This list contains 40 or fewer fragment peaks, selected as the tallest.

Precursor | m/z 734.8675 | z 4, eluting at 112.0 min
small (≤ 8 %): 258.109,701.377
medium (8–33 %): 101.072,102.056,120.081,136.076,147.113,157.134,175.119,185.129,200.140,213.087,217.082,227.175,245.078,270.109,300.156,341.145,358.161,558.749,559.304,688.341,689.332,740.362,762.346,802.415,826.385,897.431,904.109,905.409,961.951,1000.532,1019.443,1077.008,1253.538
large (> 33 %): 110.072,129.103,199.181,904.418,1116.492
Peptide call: ILADATAKMVEAAKGAAAHPDSEEQQQR
Confidence in the match: probable, 90%
Modified residues: none
Calculated monoisotopic mass: 2935.4458 Da
Precursor error: -1.7 ppm
Intensity explained: 64%
Backbone bonds with an ion: 13 of 27
From protein: Talin-1 (TLN1, Q9Y490)
Protein's organism: Homo sapiens
Stretches of unproven order: A3-K8, M9-V10, G15-A18, S22-E23
What each peak is: 175.12 is y1+ +R; 559.30 is y4+ +QQQ; 688.34 is y5+ +E; 904.42 is y7+ +SE; 1019.44 is y8+ +D; 1116.49 is y9+ +P; 558.75 is y9++; 1253.54 is y10+ +H; 762.35 is y14++; 826.39 is y15++ +K; 897.43 is y17++ +AA; 961.95 is y18++ +E; 1077.01 is y20++ +MV; 904.11 is y26+++; 227.18 is b2+ +IL; 199.18 is a2+; 157.13 is LA-CO internal; 185.13 is LA internal; 200.14 is AK internal; 213.09 is PD internal; 217.08 is SE internal; 258.11 is EQ internal; 300.16 is LAD internal; 101.07 is Q immonium; 102.06 is E immonium; 110.07 is H immonium

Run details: Derived from Homo sapiens. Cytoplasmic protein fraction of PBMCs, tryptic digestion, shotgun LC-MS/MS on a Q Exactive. Conditions of this sample: material: peripheral blood mononuclear cells; treatment: inflammatory stimulation; extract: cytoplasmic protein fraction; method: Q Exactive, shotgun LC-MS/MS. The peptides result from digestion with trypsin. Acquired with HCD fragmentation.